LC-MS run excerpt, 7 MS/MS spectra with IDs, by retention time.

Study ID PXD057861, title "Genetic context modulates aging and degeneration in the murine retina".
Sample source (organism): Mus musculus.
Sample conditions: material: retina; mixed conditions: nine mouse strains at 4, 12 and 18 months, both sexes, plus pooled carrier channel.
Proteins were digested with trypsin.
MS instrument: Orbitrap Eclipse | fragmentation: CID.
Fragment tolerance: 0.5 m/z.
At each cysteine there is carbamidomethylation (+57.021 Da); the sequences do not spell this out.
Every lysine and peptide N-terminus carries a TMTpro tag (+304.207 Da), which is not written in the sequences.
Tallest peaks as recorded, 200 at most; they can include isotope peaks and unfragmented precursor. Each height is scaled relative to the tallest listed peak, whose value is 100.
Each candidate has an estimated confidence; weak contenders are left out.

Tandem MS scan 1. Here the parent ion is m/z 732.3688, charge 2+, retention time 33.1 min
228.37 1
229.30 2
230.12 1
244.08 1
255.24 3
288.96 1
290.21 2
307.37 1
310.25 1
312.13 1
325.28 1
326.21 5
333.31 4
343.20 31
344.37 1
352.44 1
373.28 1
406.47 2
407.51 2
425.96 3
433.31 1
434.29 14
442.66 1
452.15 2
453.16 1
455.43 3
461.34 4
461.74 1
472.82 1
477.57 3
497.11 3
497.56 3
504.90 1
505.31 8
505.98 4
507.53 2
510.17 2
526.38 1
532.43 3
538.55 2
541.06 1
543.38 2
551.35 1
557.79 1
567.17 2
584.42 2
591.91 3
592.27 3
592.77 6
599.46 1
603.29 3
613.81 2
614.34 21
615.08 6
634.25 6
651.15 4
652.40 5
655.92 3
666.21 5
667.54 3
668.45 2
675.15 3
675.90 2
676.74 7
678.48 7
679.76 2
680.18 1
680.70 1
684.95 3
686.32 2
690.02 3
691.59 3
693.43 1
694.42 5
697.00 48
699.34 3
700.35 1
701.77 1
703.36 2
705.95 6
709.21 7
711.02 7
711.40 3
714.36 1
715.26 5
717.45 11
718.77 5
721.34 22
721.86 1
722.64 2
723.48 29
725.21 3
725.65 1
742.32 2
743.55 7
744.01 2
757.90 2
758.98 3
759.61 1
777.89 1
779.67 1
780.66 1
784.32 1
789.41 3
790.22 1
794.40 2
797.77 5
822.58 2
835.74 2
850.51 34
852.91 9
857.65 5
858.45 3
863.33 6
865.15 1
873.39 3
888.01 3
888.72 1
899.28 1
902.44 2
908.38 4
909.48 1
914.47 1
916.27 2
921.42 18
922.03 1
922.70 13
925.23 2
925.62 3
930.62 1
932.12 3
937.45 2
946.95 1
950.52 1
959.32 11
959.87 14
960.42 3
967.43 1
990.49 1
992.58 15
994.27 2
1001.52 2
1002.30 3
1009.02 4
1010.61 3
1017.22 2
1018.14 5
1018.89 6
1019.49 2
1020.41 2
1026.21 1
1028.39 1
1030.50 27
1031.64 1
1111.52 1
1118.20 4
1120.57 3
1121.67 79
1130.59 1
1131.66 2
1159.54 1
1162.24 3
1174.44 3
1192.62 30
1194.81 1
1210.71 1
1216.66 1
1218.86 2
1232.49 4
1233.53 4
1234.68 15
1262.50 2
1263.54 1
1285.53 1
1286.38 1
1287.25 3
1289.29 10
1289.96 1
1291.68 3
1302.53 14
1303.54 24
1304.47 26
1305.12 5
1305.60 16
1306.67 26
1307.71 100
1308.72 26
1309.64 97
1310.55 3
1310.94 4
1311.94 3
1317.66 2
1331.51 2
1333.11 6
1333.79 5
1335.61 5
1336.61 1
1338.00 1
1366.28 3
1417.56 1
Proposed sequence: EASEEAAEAPR - 99%
Modifications: only the fixed ones
Chemical formula: C54[13C]7H99N15[15N]2O24
Neutral mass: 1462.723 Da
Peaks accounted for: 343.20 y3 | 543.38 y5 | 614.34 y6 | 959.32 y9 | 1030.50 y10 | 434.29 b1 | 505.31 b2 | 592.27 b3 | 721.34 b4 | 850.51 b5 | 921.42 b6 | 992.58 b7 | 1121.67 b8 | 1192.62 b9 | 326.21 y3-NH3 | 703.36 b4-H2O | 723.48 precursor-H2O^2 | 1031.64 y10+i

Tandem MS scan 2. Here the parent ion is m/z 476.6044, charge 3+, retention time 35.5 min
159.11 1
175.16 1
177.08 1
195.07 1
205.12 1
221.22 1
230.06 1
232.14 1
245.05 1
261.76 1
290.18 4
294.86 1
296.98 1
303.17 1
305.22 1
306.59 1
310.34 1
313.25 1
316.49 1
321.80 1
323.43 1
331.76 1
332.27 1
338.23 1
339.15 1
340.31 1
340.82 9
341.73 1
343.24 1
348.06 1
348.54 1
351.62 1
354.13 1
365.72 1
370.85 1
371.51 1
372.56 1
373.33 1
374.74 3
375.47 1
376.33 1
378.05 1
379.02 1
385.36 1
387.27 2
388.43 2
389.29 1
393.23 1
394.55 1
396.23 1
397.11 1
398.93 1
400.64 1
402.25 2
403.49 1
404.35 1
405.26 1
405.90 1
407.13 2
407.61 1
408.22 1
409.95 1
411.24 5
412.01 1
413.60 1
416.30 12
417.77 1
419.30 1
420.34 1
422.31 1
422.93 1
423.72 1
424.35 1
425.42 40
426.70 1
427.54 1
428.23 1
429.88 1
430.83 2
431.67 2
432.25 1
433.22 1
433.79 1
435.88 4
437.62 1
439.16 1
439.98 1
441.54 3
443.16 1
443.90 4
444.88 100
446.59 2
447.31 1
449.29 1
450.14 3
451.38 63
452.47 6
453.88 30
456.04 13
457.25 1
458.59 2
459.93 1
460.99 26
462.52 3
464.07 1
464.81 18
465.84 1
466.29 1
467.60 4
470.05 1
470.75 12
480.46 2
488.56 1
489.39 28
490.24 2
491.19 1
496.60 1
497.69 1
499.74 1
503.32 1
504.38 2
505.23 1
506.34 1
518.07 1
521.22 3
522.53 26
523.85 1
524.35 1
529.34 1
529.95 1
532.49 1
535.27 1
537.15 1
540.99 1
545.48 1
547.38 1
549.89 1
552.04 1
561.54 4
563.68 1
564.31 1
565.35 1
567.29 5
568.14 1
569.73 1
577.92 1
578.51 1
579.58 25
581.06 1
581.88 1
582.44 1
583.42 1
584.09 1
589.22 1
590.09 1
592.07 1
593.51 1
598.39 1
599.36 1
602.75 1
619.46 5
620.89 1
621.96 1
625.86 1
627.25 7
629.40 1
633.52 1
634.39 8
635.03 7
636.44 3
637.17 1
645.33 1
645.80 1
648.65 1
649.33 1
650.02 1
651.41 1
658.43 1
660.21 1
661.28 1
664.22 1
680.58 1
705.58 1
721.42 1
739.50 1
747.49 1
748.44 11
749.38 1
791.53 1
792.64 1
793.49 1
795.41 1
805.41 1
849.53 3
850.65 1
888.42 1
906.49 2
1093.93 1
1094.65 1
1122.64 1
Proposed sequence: AAGDETGAK - 99%
Modifications: only the fixed ones
Chemical formula: C48[13C]14H104N12[15N]4O21
Neutral mass: 1426.791 Da
Peaks accounted for: 451.38 y1 | 522.53 y2 | 579.58 y3 | 340.82 y4^2 | 504.38 b3 | 619.46 b4 | 748.44 b5 | 374.74 b5^2 | 849.53 b6 | 425.42 b6^2 | 489.39 b8^2 | 561.54 y3-H2O | 416.30 b6-H2O^2 | 444.88 b7-H2O^2 | 480.46 b8-H2O^2 | 453.88 b7^2 or y6-H2O^2 | 470.75 precursor-H2O^3 | 452.47 y1+i | 505.23 b3+i | 749.38 b5+i | 850.65 b6+i

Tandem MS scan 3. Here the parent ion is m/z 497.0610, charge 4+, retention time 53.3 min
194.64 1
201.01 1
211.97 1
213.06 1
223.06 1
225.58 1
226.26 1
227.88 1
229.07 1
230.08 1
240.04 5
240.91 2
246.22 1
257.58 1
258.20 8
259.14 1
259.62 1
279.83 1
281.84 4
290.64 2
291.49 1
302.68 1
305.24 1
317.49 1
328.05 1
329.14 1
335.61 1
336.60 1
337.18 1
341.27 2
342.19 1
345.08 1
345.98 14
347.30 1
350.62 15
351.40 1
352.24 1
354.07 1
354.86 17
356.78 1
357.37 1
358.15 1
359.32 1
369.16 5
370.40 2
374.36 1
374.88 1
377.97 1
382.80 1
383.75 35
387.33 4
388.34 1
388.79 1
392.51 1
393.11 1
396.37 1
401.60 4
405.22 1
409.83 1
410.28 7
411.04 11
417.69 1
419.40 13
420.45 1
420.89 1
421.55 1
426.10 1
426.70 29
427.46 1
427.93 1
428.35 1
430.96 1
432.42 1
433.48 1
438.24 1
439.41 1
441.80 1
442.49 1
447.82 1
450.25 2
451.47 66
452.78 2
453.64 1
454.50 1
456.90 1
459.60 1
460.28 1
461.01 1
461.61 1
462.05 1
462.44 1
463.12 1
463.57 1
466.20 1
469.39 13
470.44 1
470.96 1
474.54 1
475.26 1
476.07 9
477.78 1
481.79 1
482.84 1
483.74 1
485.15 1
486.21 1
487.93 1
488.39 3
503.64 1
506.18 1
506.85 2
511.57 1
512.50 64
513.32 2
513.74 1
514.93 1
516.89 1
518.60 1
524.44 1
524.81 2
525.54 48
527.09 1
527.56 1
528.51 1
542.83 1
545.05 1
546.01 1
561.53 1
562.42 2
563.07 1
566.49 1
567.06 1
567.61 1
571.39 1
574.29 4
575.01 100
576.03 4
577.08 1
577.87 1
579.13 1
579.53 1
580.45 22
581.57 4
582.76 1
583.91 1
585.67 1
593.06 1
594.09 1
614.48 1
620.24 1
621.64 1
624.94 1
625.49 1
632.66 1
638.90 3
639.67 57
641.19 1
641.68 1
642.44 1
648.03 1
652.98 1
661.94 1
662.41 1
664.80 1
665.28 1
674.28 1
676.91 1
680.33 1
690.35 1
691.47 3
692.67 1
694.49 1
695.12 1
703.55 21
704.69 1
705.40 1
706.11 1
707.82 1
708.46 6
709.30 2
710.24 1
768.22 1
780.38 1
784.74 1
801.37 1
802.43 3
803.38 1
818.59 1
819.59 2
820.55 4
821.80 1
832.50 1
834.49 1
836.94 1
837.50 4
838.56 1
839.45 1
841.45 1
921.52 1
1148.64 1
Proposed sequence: KVNVVEQEK - 99%
Modifications: only the fixed ones
Chemical formula: C70[13C]21H156N16[15N]6O25
Neutral mass: 1984.215 Da
Peaks accounted for: 451.47 y1 | 580.45 y2 | 290.64 y2^2 | 708.46 y3 | 354.86 y3^2 | 837.50 y4 | 419.40 y4^2 | 476.07 b3^2 | 525.54 b4^2 | 575.01 b5^2 | 639.67 b6^2 | 703.55 b7^2 | 691.47 y3-NH3 | 820.55 y4-NH3 | 581.57 y2+i | 709.30 y3+i | 838.56 y4+i

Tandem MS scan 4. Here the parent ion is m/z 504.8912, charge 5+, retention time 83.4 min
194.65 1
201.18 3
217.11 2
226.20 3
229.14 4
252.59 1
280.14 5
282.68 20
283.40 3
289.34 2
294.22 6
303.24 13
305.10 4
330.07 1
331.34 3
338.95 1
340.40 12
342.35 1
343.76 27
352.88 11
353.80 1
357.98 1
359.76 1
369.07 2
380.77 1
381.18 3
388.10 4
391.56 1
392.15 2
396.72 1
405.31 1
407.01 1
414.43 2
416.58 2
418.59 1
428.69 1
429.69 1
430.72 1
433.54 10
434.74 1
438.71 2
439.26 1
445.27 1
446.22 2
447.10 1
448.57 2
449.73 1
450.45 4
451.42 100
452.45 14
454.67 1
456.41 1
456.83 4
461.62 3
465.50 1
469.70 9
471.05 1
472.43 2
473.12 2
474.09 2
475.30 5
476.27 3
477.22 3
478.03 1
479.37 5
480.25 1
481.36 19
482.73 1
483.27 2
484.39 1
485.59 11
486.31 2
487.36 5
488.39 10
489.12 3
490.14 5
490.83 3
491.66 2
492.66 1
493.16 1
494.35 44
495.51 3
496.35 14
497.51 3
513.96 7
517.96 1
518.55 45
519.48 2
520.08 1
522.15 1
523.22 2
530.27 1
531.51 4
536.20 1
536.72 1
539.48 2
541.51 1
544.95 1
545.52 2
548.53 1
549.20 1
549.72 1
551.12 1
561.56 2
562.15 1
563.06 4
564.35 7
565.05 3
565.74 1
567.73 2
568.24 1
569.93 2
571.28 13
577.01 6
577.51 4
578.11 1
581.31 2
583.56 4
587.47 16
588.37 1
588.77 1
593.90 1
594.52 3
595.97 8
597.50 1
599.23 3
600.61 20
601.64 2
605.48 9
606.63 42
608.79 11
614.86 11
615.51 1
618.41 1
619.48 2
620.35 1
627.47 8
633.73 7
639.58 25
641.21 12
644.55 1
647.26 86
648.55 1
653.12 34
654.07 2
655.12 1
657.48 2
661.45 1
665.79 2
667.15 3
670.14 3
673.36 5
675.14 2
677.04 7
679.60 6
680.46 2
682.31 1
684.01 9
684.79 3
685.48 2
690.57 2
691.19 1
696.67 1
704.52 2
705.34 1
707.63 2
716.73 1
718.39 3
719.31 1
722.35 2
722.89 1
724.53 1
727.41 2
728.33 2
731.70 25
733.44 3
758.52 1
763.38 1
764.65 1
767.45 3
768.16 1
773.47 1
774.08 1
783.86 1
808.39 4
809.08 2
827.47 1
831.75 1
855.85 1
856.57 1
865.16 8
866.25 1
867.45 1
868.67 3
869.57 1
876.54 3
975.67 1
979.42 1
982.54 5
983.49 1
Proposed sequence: QATVGDVNTDRPGLLDLK - 99%
Modifications: only the fixed ones
Chemical formula: C97[13C]14H188N26[15N]4O35
Neutral mass: 2519.420 Da
Peaks accounted for: 451.42 y1 | 564.35 y2 | 282.68 y2^2 | 340.40 y3^2 | 606.63 y14^3 | 639.58 y15^3 | 605.48 b3 | 303.24 b3^2 | 704.52 b4 | 352.88 b4^2 | 876.54 b6 | 488.39 b7^2 | 653.12 b10^2 | 731.70 b11^2 | 865.16 b14^2 | 452.45 y1+i | 705.34 b4+i

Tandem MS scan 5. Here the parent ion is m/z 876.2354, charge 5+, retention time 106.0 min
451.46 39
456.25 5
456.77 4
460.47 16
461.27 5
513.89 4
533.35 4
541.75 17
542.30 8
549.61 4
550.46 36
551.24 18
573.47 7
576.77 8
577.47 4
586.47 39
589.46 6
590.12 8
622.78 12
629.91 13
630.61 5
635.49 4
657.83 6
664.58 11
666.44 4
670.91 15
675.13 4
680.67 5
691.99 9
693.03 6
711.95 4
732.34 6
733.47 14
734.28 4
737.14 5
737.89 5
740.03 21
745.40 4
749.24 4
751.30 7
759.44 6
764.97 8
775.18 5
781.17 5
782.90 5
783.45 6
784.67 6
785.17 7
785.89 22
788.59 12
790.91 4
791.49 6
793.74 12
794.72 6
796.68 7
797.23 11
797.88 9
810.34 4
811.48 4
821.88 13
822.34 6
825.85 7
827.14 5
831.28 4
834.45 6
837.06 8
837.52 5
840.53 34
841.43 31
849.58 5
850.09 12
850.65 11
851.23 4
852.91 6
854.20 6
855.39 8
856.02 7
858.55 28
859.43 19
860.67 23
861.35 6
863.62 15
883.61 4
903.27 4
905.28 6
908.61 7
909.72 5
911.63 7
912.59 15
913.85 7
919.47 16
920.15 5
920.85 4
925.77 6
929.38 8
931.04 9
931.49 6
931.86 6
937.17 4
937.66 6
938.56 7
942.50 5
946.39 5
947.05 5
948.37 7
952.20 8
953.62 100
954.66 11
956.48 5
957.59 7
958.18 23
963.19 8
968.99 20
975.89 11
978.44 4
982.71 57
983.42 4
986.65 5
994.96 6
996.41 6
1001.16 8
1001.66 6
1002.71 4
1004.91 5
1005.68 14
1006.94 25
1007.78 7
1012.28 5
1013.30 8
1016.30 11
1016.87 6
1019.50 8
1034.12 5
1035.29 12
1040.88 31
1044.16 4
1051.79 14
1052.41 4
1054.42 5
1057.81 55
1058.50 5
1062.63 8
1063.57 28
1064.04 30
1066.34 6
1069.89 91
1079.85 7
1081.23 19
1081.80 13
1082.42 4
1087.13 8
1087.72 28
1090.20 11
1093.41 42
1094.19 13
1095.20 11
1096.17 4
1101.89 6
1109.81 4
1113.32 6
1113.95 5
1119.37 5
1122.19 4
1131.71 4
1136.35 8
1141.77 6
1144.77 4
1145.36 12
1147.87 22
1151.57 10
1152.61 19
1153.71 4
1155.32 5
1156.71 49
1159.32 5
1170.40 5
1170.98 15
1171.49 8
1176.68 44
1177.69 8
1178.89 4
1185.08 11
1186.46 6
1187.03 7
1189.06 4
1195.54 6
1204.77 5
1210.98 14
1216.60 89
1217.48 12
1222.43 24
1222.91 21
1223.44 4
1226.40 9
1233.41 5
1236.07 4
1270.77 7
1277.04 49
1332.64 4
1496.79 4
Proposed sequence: EVMSVSYASTNLEWLHGCPPPYHTFEEPTYVK - 99%
Modifications: only the fixed ones
Chemical formula: C188[13C]14H296N42[15N]4O58S2
Neutral mass: 4376.141 Da
Peaks accounted for: 451.46 y1 | 550.46 y2 | 911.63 y5 | 1069.89 y24^3 | 1093.41 y25^3 | 1147.87 y26^3 | 664.58 b3 | 850.65 b5 | 937.66 b6 | 586.47 b8^2 | 1185.08 b18^2 | 1277.04 b30^3 | 733.47 b4-H2O | 1040.88 y6 or y23^3 | 734.28 b4-H2O+i

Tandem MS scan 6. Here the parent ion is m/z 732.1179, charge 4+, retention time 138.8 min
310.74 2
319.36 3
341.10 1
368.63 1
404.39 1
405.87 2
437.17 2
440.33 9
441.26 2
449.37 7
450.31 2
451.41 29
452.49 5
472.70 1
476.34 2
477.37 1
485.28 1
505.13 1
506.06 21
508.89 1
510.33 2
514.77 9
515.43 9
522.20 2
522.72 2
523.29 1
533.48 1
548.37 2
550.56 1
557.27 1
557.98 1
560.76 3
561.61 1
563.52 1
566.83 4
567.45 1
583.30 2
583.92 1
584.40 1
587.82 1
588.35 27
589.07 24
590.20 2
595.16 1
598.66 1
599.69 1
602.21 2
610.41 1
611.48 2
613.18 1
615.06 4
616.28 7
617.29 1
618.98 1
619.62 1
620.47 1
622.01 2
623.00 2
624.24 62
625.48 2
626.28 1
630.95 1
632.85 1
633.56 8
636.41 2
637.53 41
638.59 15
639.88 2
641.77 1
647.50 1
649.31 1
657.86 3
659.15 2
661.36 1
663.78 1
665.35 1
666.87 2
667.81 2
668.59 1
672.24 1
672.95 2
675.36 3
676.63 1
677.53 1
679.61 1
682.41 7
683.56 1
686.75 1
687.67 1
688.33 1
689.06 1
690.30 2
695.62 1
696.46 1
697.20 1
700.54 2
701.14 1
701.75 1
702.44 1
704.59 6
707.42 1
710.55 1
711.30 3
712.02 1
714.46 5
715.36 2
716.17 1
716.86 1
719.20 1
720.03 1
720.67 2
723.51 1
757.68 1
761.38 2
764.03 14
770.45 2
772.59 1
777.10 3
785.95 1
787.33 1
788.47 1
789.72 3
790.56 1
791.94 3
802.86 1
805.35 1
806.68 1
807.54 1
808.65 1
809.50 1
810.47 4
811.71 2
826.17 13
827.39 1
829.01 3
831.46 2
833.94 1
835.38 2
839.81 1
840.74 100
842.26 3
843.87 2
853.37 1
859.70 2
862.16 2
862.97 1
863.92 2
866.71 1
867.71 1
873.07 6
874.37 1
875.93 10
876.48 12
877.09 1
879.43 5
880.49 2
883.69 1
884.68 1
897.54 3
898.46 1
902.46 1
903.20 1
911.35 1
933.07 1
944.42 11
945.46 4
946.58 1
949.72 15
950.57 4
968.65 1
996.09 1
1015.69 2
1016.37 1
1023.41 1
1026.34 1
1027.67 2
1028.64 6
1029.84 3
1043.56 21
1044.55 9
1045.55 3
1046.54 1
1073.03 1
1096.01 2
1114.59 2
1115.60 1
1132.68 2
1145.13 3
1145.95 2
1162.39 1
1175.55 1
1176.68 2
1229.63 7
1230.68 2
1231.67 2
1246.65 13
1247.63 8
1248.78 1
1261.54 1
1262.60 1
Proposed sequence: FMVQSMFAPPDTSDMEAVWK - 99%
Modifications: only the fixed ones
Chemical formula: C120[13C]14H203N25[15N]4O37S3
Neutral mass: 2924.442 Da
Peaks accounted for: 451.41 y1 | 637.53 y2 | 791.94 y11^2 | 840.74 y12^2 | 875.93 y13^2 | 949.72 y14^2 | 682.41 b3 | 810.47 b4 | 897.54 b5 | 1028.64 b6 | 514.77 b6^2 | 588.35 b7^2 | 1246.65 b8 | 624.24 b8^2 | 829.01 b12^2 | 1145.13 b18^2 | 638.59 y2+i | 683.56 b3+i | 898.46 b5+i | 1247.63 b8+i

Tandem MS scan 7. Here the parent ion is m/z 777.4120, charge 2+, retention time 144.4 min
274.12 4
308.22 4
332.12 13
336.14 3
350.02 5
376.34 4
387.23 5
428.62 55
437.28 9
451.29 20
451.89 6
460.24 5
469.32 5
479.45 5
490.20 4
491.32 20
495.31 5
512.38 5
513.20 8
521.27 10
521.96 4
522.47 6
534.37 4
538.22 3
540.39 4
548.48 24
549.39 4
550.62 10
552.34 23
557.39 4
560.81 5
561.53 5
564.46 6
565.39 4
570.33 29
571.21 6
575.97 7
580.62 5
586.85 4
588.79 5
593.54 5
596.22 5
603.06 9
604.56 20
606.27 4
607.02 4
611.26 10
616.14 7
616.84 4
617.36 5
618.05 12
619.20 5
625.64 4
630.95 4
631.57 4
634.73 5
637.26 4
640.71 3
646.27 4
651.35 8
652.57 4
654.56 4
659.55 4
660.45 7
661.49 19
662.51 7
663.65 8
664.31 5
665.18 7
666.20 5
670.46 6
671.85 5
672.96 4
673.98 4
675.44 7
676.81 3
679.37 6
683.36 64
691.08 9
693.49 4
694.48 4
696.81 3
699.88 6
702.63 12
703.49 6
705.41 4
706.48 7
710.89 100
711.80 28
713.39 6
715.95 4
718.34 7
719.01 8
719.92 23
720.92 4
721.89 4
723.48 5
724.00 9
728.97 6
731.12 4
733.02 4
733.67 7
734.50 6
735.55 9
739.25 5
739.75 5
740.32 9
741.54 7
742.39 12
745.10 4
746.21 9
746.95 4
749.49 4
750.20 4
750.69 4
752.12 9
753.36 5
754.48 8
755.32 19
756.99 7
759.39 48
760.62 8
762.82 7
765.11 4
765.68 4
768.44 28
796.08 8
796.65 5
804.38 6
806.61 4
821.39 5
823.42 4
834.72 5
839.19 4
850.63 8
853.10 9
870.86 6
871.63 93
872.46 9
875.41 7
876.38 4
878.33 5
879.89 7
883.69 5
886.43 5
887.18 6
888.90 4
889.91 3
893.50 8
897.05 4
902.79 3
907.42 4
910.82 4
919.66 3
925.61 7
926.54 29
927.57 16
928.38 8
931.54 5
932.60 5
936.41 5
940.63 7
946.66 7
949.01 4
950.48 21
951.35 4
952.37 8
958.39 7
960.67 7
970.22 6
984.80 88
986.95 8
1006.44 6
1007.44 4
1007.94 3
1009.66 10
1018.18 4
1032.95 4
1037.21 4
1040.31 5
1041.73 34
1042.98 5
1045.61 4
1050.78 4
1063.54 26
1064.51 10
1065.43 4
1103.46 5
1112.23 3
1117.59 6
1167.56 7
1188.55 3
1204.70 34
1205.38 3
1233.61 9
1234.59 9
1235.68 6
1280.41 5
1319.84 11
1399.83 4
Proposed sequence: WLGPILGYDTD - 99%
Modifications: only the fixed ones
Chemical formula: C67[13C]7H109N13[15N]2O21
Neutral mass: 1552.809 Da
Peaks accounted for: 513.20 y4 | 570.33 y5 | 683.36 y6 | 893.50 y8 | 950.48 y9 | 1063.54 y10 | 491.32 b1 | 604.56 b2 | 661.49 b3 | 871.63 b5 | 984.80 b6 | 1041.73 b7 | 1204.70 b8 | 1319.84 b9 | 332.12 y3-H2O | 1045.61 y10-H2O | 768.44 precursor-H2O^2 | 571.21 y5+i | 662.51 b3+i | 872.46 b5+i | 951.35 y9+i | 1064.51 y10+i